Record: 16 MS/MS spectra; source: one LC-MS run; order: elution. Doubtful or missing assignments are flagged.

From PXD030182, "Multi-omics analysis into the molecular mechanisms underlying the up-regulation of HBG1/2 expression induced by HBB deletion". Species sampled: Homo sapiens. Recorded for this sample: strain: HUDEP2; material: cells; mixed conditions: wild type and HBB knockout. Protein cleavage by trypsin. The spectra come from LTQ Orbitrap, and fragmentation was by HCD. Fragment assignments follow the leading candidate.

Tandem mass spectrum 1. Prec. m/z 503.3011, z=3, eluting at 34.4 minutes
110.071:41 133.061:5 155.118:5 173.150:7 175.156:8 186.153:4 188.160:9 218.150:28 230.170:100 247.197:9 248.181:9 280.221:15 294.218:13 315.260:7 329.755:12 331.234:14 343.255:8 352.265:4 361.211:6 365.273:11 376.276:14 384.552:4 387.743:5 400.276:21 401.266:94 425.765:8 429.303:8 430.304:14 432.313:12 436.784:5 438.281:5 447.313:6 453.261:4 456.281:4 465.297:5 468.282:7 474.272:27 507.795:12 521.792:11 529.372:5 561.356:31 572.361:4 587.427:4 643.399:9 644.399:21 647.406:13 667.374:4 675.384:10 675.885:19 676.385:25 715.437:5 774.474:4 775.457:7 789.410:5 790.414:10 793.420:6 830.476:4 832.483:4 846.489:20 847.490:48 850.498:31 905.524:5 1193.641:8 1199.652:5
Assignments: 230.170 cleaved tag | 561.356 y3 | 474.272 b4^2+ | 676.385 y4 | 376.276 y1 | 429.303 y2-H2O | 361.211 b1 | 447.313 y2
Proposed peptide: (tmt)-MNK(tmt)N(deam)NAK(tmt)
Reliability: high, 85%
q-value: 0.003

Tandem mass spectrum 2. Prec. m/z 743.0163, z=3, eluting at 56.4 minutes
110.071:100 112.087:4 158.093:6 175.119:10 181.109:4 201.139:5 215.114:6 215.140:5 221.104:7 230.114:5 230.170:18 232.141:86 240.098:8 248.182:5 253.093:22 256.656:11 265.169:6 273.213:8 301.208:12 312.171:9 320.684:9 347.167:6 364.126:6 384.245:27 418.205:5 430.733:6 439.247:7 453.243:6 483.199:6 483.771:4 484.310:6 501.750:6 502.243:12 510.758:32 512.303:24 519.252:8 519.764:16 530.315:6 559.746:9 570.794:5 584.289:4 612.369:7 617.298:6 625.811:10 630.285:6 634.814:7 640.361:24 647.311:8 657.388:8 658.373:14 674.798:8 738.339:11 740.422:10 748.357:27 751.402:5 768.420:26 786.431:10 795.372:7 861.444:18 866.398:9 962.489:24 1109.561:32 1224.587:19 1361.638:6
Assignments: 110.071 immonium H | 232.141 y2 | 510.758 b7-H3PO4^2+ | 1109.561 y10 | 748.357 y7 | 384.245 b2-H3PO4 | 768.420 b5-H3PO4 | 640.361 b4-H3PO4 | 962.489 y9 | 512.303 b3-H3PO4 | 253.093 HD internal | 1224.587 y11 | 861.444 y8 | 230.170 cleaved tag | 301.208 b1 | 738.339 b4 | 175.119 y1 | 866.398 b5 | 559.746 b7^2+ | 519.252 y5 | 273.213 a1 | 647.311 y6 | 674.798 b9-H2O^2+ | 634.814 b9-H3PO4^2+ | 453.243 b6-H3PO4^2+ | 347.167 y3 | 215.114 y2-NH3 | 1361.638 y12 | 158.093 y1-NH3 | 630.285 y6-NH3 | 418.205 y4 | 215.140 TL internal | 230.114 TQ internal | 112.087 immonium R-NH3 | 584.289 b8-H3PO4^2+
Proposed peptide: (tmt)-AT(ph)QQQHDFTLTQTADGR
Reliability: very high, 98%
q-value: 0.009; Source protein: DNA-dependent protein kinase catalytic subunit (PRKDC, P78527); Residues: 2637-2653; Species: Homo sapiens

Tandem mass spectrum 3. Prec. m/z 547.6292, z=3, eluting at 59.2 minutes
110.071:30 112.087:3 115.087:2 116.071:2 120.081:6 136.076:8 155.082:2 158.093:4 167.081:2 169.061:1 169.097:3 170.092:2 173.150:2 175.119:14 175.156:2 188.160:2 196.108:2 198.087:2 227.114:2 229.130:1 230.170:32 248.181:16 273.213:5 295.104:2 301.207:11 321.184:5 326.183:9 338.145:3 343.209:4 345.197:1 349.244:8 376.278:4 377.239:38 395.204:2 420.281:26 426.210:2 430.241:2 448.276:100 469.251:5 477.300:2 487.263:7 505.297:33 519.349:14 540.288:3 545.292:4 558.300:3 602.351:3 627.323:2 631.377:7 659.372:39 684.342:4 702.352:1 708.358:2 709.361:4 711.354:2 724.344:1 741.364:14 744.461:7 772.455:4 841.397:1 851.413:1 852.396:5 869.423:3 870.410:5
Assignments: 448.276 b2 | 659.372 b5 | 505.297 b3 | 230.170 cleaved tag | 420.281 a2 | 741.364 y9 | 175.119 y1 | 301.207 b1 | 326.183 y3-NH3 | 487.263 y5 | 631.377 a5 | 744.461 a6 | 120.081 immonium F | 469.251 y5-H2O | 852.396 y10-NH3 | 273.213 a1 | 343.209 y3 | 772.455 b6 | 684.342 y8 | 158.093 y1-NH3 | 869.423 y10 | 540.288 y6-H2O | 169.097 PA internal | 558.300 y6 | 602.351 b4 | 112.087 immonium R-NH3 | 426.210 y10-H2O^2+ | 430.241 y4 | 155.082 GP internal | 477.300 a3 | 627.323 y7 | 198.087 GS(-h2o)A internal | 851.413 y10-H2O | 724.344 y9-NH3 | 229.130 y2-NH3
Proposed peptide: (tmt)-AFGPGLQGGS(-h2o)AGSPAR
Reliability: high, 85%
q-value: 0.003; Source protein: Filamin-A (FLNA, P21333); Residues: 1072-1087; Species: Homo sapiens

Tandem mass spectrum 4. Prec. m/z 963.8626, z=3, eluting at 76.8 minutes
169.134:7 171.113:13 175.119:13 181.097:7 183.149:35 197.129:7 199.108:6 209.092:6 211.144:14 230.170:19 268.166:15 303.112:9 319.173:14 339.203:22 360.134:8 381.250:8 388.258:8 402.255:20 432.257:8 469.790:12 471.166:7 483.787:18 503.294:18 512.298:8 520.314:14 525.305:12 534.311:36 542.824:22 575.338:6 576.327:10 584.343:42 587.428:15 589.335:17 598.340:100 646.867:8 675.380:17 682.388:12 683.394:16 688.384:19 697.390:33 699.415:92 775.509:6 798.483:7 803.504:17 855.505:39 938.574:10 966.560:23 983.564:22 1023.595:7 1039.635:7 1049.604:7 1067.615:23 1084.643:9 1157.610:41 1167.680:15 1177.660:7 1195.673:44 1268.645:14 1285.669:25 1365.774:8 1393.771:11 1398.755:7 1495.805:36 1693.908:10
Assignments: 598.340 b6^2+ | 699.415 y7 | 1195.673 b6 | 1157.610 y11 | 855.505 y9 | 534.311 b5^2+ | 1495.805 y14 | 183.149 PI-CO internal | 697.390 b8^2+ | 1285.669 y12 | 1067.615 b5 | 966.560 b4 | 339.203 PIQ internal | 983.564 y10 | 402.255 b3^2+ | 688.384 b8-H2O^2+ | 230.170 cleaved tag | 483.787 b4^2+ | 503.294 y5 | 589.335 b6-H2O^2+ | 803.504 b3 | 683.394 y7-NH3 M+1 | 268.166 PVA internal | 1167.680 a6 | 587.428 b1 | 211.144 PI internal | 1268.645 y12-NH3 | 319.173 y3 | 175.119 y1 | 171.113 VA internal | 682.388 y7-NH3 | 525.305 b5-H2O^2+ | 1393.771 b8 | 938.574 a4 | 1693.908 y16 | 303.112 QC[+71.0371] internal | 360.134 C[+71.0371]QG internal | 432.257 y4 | 1365.774 a8 | 381.250 PVAL internal | 646.867 b7^2+ | 798.483 y8 | 197.129 VP internal | 169.134 VP-CO internal | 181.097 PT-H2O internal | 1177.660 b6-H2O | 1398.755 y13 | 1049.604 b5-H2O | 775.509 a3 | 199.108 PT internal
Proposed peptide: [+229.1629]-K[+229.1629]SEYTQPTPIQC[+71.0371]QGVPVALSGR picked at isotope +1
Reliability: high, 90%
Source protein: ATP-dependent RNA helicase DDX42 (DDX42, Q86XP3); Residues: 270-291; Species: Homo sapiens

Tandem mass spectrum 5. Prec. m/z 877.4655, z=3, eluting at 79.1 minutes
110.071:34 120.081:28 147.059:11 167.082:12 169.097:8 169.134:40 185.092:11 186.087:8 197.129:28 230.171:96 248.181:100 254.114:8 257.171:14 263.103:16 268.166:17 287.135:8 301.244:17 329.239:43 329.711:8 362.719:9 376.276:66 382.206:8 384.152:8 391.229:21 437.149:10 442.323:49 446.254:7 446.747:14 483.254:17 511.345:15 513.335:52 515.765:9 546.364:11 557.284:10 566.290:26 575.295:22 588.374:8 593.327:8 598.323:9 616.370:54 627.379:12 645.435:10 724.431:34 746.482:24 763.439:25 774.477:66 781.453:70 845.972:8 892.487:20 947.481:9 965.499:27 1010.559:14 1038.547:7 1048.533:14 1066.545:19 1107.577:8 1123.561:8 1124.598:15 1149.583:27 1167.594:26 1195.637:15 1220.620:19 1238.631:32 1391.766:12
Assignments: 230.171 cleaved tag | 781.453 y5 | 376.276 y1 | 616.370 b3 | 513.335 y2 | 442.323 b2 | 329.239 b1 | 169.134 PV-CO internal | 110.071 immonium H | 724.431 y4 | 1238.631 b9 | 197.129 PV internal | 120.081 immonium F | 1149.583 b8-H2O | 965.499 b6 | 1167.594 b8 | 763.439 b4 | 391.229 y5^2+ | 892.487 y6-NH3 | 1220.620 b9-H2O | 1066.545 b7 | 483.254 PVANT internal | 268.166 APV internal | 301.244 a1 | 263.103 FD internal | 1195.637 y9 | 1124.598 y8 | 257.171 y2^2+ | 1048.533 b7-H2O | 1010.559 y7 | 446.747 y6-NH3^2+ | 627.379 y3 | 1391.766 y11 | 437.149 C[+71.0371]FD internal | 947.481 b6-H2O | 598.323 y9^2+ | 362.719 y4^2+ | 1107.577 y8-NH3 | 287.135 ANT internal | 169.097 AP internal | 588.374 a3 | 186.087 AN internal | 1038.547 a7
Proposed peptide: [+229.1629]-VLC[+71.0371]FDSTTAPVANTQGPNHK[+229.1629] picked at isotope +1
Reliability: high, 90%
Source protein: Protein NPAT (NPAT, Q14207); Residues: 1063-1082; Species: Homo sapiens

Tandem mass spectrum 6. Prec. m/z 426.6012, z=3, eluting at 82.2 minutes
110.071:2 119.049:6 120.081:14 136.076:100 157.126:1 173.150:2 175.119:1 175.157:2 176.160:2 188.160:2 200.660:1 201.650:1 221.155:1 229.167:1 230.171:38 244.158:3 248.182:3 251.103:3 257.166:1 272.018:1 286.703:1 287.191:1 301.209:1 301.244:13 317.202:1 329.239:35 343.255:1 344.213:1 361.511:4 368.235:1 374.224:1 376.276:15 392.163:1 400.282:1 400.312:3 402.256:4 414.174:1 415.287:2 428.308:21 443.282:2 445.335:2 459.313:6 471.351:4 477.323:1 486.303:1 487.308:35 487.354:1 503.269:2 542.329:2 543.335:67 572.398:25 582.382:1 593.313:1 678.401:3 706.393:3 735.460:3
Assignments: 136.076 immonium Y | 543.335 b3 | 230.171 cleaved tag | 329.239 b1 | 572.398 y3 | 428.308 b2 | 376.276 y1 | 301.244 a1 | 459.313 y2 | 400.312 a2 | 735.460 y4 | 678.401 a4 | 706.393 b4 | 286.703 y3^2+ | 221.155 y2-H2O^2+ | 368.235 y4^2+
Proposed peptide: (tmt)-VVDYLT(-h2o)K(tmt)
Reliability: high, 85%
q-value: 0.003; Source protein: 5'-nucleotidase domain-containing protein 1 (NT5DC1, Q5TFE4); Residues: 142-148; Species: Homo sapiens

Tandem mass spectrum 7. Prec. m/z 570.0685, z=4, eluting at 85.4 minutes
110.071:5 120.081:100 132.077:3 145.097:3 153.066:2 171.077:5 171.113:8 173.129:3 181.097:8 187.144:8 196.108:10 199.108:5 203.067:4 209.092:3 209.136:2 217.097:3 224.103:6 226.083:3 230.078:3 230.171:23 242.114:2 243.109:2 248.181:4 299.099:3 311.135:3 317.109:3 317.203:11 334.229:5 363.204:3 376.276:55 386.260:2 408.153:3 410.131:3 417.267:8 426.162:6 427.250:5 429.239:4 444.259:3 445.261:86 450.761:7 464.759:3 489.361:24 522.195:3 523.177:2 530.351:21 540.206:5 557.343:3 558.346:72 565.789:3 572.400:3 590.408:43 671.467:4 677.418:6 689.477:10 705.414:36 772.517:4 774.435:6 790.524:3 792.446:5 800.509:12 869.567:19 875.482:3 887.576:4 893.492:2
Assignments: -
Proposed peptide: no reliable match

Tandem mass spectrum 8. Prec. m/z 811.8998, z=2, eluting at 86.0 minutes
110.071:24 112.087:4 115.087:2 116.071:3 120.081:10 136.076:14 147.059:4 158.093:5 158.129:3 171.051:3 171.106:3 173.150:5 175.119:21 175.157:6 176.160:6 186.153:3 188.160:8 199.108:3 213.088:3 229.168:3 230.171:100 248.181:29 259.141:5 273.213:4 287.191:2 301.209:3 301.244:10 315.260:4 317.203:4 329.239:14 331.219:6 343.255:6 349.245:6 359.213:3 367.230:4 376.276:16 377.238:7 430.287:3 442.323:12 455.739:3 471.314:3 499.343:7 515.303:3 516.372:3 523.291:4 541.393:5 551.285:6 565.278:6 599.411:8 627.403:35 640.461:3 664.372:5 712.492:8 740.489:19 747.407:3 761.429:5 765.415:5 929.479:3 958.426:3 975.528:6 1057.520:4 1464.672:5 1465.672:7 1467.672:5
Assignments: 230.171 cleaved tag | 175.119 y1 | 136.076 immonium Y | 120.081 immonium F | 377.238 b1 | 565.278 y5 | 551.285 b2 | 349.245 a1 | 259.141 y2-NH3 | 158.093 y1-NH3 | 765.415 b4 | 664.372 b3 | 112.087 immonium R-NH3 | 523.291 a2 | 1057.520 b6 | 747.407 b4-H2O | 958.426 y8
Proposed peptide: [+229.1629]-FC[+71.0371]LTYEASMTR picked at isotope +1
Reliability: moderate, 70%

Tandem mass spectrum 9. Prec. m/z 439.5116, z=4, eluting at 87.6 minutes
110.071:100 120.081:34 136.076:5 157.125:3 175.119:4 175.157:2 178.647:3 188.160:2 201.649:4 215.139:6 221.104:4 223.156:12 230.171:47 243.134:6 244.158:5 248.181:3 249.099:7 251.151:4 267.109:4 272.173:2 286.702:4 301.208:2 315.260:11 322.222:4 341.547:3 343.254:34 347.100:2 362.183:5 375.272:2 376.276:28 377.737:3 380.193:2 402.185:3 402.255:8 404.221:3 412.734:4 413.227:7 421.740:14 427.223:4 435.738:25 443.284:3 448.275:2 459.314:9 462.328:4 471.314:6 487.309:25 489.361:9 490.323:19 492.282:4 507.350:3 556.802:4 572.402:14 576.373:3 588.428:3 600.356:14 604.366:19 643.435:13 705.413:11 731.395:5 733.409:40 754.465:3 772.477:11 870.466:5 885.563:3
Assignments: 110.071 immonium H | 230.171 cleaved tag | 733.409 b4 | 120.081 immonium F | 343.254 b1 | 376.276 y1 | 435.738 b5^2+ | 604.366 b3 | 490.323 b2 | 572.402 y3 | 643.435 y4 | 223.156 HI-CO internal | 315.260 a1 | 705.413 a4 | 772.477 y5 | 459.314 y2 | 249.099 EH-H2O internal | 243.134 IE internal | 215.139 IE-CO internal | 362.183 EHI-H2O internal | 870.466 b5 | 251.151 HI internal | 556.802 b7^2+ | 286.702 y3^2+ | 322.222 y4^2+ | 427.223 b5-NH3^2+ | 462.328 a2 | 267.109 EH internal | 492.282 b6^2+ | 754.465 y5-H2O | 576.373 a3 | 341.547 y7^3+ | 885.563 y6 | 443.284 y6^2+ | 377.737 y5-H2O^2+ | 380.193 EHI internal
Proposed peptide: (tmt)-LFNEHIEALT(-h2o)K(tmt)
Reliability: high, 90%
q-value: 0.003; Source protein: Transcription elongation regulator 1 (TCERG1, O14776); Residues: 945-955; Species: Homo sapiens

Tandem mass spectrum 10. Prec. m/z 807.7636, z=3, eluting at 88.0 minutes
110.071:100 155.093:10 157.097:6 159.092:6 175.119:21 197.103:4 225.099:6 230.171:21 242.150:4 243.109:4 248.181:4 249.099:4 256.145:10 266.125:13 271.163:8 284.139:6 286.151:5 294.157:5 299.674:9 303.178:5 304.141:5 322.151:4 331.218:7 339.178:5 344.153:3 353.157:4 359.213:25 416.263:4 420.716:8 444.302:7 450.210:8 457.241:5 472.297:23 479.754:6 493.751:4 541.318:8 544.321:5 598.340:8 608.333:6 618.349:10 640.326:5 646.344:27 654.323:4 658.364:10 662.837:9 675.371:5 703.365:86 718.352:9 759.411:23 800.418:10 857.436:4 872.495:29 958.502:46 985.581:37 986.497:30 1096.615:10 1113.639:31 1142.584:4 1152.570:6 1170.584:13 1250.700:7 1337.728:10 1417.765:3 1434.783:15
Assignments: 110.071 immonium H | 703.365 b4 | 958.502 a6 | 985.581 y8 | 1113.639 y9 | 986.497 b6 | 872.495 y7 | 646.344 b3 | 359.213 b1 | 759.411 y6 | 472.297 b2 | 230.171 cleaved tag | 175.119 y1 | 1434.783 y12 | 266.125 HQ internal | 1170.584 b8 | 618.349 a3 | 256.145 PW-CO internal | 658.364 y5 | 1337.728 y11 | 1096.615 y9-NH3 | 800.418 b5 | 718.352 b10^2+ | 450.210 PSHQ internal | 1250.700 y10 | 331.218 a1 | 444.302 a2 | 284.139 PW internal | 1152.570 b8-H2O | 225.099 SH internal | 159.092 immonium W | 286.151 y2-NH3 | 303.178 y2 | 304.141 PSH-H2O internal | 675.371 a4 | 544.321 y4 | 457.241 LTNQ internal | 1142.584 a8 | 353.157 SHQ internal | 416.263 y3 | 242.150 QL internal | 243.109 NQ internal | 654.323 b9^2+ | 322.151 PSH internal | 197.103 SH-CO internal | 1417.765 y12-NH3
Proposed peptide: [+229.1629]-ELC[+71.0371]GPWPSHQLLTNQLQR picked at isotope +1
Reliability: high, 90%
Source protein: THO complex subunit 5 (THOC5, Q13769); Residues: 611-628; Species: Homo sapiens

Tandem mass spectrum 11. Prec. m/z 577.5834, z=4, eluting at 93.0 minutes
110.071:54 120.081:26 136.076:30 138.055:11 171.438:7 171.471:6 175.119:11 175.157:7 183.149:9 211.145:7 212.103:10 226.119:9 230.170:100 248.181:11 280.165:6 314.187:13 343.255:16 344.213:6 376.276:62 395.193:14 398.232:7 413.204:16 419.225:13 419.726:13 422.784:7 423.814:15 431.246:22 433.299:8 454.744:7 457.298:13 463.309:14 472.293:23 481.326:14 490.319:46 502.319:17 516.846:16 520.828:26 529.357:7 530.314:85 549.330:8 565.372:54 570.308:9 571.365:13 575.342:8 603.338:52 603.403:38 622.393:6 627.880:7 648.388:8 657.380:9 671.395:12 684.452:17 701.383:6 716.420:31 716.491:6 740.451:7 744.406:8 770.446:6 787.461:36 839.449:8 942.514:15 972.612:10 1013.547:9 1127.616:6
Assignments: 230.170 cleaved tag | 376.276 y1 | 565.372 y6^2+ | 603.338 b3 | 787.461 b5 | 716.420 b4 | 472.293 b2 | 516.846 y5^2+ | 343.255 b1 | 423.814 y3^2+ | 481.326 y4^2+ | 575.342 a3 | 622.393 y7^2+
Proposed peptide: (tmt)-LEMIAM(ox)ENPADLK(tmt)K(tmt) picked at isotope +1
Reliability: very high, 99%
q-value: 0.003; Source protein: Ubiquitin-protein ligase E3A (UBE3A, Q05086); Residues: 540-553; Species: Homo sapiens

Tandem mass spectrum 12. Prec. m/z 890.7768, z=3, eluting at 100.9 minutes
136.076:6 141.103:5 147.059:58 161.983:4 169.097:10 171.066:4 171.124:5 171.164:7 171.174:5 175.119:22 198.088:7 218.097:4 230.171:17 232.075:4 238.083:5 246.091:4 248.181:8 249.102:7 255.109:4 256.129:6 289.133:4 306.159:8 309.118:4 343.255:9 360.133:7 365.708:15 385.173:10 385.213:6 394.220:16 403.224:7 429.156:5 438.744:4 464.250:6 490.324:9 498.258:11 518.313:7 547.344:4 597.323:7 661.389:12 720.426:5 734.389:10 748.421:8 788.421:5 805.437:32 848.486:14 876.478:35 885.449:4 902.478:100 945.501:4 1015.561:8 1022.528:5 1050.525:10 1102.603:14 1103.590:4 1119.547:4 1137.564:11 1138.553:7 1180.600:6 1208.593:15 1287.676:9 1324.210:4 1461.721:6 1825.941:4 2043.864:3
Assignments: 902.478 y8 | 876.478 b7 | 805.437 b6 | 175.119 y1 | 230.171 cleaved tag | 1208.593 b10 | 1102.603 y10 | 848.486 a7 | 661.389 b4 | 498.258 PASEL internal | 1137.564 b9 | 734.389 y6 | 1050.525 b8 | 385.173 PASE internal | 169.097 PA internal | 490.324 b2 | 1287.676 y12 | 343.255 b1 | 1015.561 y9 | 748.421 b5 | 306.159 y2 | 597.323 PASELV internal | 360.133 C[+71.0371]GQ internal | 518.313 y4 | 1180.600 a10 | 1461.721 y13 | 256.129 PAS internal | 788.421 b6-NH3 | 1022.528 a8 | 720.426 a5 | 141.103 PA-CO internal | 1119.547 b9-H2O | 232.075 C[+71.0371]G internal | 289.133 y2-NH3 | 218.097 AC[+71.0371]-CO internal | 246.091 AC[+71.0371] internal | 885.449 y8-NH3 | 547.344 b3
Proposed peptide: [+229.1629]-LFGNSGAC[+71.0371]SAC[+71.0371]GQSIPASELVMR picked at isotope +1
Reliability: high, 90%
Source protein: LIM domain transcription factor LMO4 (LMO4, P61968); Residues: 80-102; Species: Homo sapiens

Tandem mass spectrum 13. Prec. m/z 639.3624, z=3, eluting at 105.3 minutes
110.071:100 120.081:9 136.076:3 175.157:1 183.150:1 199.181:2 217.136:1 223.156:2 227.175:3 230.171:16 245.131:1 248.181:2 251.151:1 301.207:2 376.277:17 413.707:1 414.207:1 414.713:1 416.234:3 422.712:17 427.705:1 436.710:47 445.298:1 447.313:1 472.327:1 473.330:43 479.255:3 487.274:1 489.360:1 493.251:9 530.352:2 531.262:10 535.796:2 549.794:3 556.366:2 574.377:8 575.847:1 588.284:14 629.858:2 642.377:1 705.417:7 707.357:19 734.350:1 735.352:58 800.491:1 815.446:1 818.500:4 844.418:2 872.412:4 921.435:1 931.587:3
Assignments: 110.071 immonium H | 735.352 b5 | 436.710 b6^2+ | 473.330 y2 | 707.357 a5 | 376.277 y1 | 230.171 cleaved tag | 588.284 b4 | 531.262 b3 | 493.251 b7^2+ | 120.081 immonium F | 574.377 y3 | 705.417 y4 | 818.500 y5 | 872.412 b6 | 227.175 LL internal | 549.794 b8^2+ | 931.587 y6 | 416.234 b2 | 199.181 LL-CO internal | 223.156 HL-CO internal | 844.418 a6 | 301.207 b1 | 556.366 y3-H2O | 217.136 LM-CO internal | 251.151 HL internal | 800.491 y5-H2O | 245.131 LM internal | 427.705 b6-H2O^2+
Proposed peptide: (tmt)-ADDGFHLLLMTPK(tmt)
Reliability: very high, 99%
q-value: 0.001; Source protein: Nucleolar protein 6 (NOL6, Q9H6R4); Residues: 452-464; Species: Homo sapiens

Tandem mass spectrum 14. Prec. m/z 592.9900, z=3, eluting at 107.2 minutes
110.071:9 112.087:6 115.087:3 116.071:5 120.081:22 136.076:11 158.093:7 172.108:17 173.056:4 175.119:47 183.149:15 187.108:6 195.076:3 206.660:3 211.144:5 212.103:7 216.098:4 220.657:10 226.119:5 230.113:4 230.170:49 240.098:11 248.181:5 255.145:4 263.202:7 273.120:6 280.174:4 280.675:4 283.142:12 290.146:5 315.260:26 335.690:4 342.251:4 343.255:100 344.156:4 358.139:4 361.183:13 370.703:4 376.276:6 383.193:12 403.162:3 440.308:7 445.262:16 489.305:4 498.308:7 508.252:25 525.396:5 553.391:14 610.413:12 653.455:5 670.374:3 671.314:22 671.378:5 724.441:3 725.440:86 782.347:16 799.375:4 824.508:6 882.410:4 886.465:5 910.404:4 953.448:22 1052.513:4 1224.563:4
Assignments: 343.255 b1 | 725.440 b5 | 230.170 cleaved tag | 175.119 y1 | 315.260 a1 | 508.252 y4 | 953.448 y8 | 671.314 y5 | 120.081 immonium F | 782.347 y6-NH3 | 183.149 PI-CO internal | 553.391 b3 | 361.183 y3 | 283.142 AT(-h2o)Q internal | 610.413 b4 | 383.193 PIGD internal | 136.076 immonium Y | 158.093 y1-NH3 | 440.308 b2 | 212.103 T(-h2o)Q internal | 112.087 immonium R-NH3 | 824.508 b6 | 273.120 y2-NH3 | 525.396 a3 | 211.144 PI internal | 290.146 y2 | 344.156 y3-NH3 | 882.410 y7 | 1052.513 y9 | 799.375 y6 | 1224.563 y11 | 173.056 GD internal
Proposed peptide: (tmt)-LPIGDVAT(-h2o)QYFADR
Reliability: high, 90%
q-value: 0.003; Source protein: T-complex protein 1 subunit eta (CCT7, Q99832); Residues: 293-306; Species: Homo sapiens

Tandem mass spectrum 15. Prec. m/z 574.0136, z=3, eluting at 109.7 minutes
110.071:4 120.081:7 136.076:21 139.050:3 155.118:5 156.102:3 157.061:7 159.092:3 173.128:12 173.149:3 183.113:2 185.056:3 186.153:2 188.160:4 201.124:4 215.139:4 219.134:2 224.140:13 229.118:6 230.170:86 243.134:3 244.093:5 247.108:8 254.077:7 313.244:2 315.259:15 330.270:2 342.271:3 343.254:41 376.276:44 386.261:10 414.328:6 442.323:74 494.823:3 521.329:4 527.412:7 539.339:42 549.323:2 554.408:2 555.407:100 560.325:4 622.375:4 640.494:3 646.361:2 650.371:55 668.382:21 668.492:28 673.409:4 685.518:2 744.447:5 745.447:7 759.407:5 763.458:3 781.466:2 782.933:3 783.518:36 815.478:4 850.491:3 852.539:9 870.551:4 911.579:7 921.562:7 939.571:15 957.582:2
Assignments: 555.407 b3 | 230.170 cleaved tag | 442.323 b2 | 650.371 y3-H2O | 376.276 y1 | 539.339 y2 | 343.254 b1 | 783.518 b5 | 668.492 b4 | 668.382 y3 | 136.076 immonium Y | 939.571 b7 | 315.259 a1 | 852.539 b6-H2O | 527.412 a3 | 911.579 a7 | 157.061 SS(-h2o) internal | 921.562 b7-H2O | 414.328 a2 | 229.118 LD internal | 155.118 S(-h2o)L-CO internal | 521.329 y2-H2O | 201.124 LD-CO internal | 870.551 b6 | 215.139 LE-CO internal | 850.491 y5 | 763.458 y4-H2O | 139.050 SS(-h2o)-H2O internal | 640.494 a4 | 243.134 LE internal | 781.466 y4 | 183.113 S(-h2o)L internal
Proposed peptide: (tmt)-IVLLDSS(-h2o)LEYK(tmt)
Reliability: high, 85%
Source protein: T-complex protein 1 subunit gamma (CCT3, P49368); Residues: 238-248; Species: Homo sapiens

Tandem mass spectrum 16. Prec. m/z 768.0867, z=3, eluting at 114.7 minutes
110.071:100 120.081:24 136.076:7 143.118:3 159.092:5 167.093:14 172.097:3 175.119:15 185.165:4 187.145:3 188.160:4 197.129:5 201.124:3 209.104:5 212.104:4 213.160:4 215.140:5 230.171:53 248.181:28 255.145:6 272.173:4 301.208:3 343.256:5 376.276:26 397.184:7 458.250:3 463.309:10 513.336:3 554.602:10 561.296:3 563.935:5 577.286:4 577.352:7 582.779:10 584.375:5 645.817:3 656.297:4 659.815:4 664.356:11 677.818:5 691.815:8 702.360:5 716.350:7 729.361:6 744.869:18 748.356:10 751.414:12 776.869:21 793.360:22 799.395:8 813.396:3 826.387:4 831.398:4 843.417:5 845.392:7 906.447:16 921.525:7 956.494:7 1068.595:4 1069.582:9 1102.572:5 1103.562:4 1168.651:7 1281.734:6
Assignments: 230.171 cleaved tag | 376.276 y1 | 120.081 immonium F | 793.360 b5 | 906.447 b6 | 751.414 y5 | 463.309 y2 | 577.352 y3 | 921.525 y7 | 729.361 b5-CH4SO | 1102.572 b8-H2O | 1068.595 y8 | 577.286 b3
Proposed peptide: (tmt)-EAM(ox)TDIITLFGLSSNSK(tmt) picked at isotope +1
Reliability: very high, 99%
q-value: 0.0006; Source protein: Carnitine O-palmitoyltransferase 1, liver isoform (CPT1A, P50416); Residues: 756-772; Species: Homo sapiens